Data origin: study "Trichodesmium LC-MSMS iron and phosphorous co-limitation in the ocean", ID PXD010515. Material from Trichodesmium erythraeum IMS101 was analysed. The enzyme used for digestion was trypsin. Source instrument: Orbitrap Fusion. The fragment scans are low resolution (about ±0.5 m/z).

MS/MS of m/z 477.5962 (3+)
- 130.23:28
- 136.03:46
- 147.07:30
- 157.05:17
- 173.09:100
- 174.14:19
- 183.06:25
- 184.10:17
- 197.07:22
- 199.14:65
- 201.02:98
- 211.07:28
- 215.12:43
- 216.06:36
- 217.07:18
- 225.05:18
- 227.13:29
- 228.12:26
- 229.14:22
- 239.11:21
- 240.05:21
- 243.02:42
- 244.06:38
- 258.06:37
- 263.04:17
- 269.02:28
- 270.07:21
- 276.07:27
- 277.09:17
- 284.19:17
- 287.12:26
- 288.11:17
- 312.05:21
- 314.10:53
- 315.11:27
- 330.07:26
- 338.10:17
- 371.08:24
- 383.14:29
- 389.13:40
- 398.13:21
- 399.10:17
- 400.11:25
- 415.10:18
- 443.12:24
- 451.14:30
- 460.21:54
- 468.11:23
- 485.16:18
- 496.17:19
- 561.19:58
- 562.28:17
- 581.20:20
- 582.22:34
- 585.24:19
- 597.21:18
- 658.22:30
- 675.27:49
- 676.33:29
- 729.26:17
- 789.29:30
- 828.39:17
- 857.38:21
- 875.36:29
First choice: AEILESLNTAIEK
Confidence: confident
Mods: none | Formula: C62H107N15O23 | Theoretical neutral mass: 1429.7664 Da | Mass error: +0.2 ppm | Backbone bonds with an ion: 9 of 12 | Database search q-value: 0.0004 | From protein: Uncharacterized protein (Tery_0600, Q118N0) | Protein positions: 580-592 | Observed mass: 1429.767 Da
Assigned peaks: 173.09 a2, 201.02 b2, 561.19 y5, 460.21 y4, 314.10 b3, 675.27 y6, 389.13 y3, 658.22 y6-NH3, 147.07 y1, 875.36 y8, 276.07 y2, 338.10 y6^2, 562.28 y5 M+1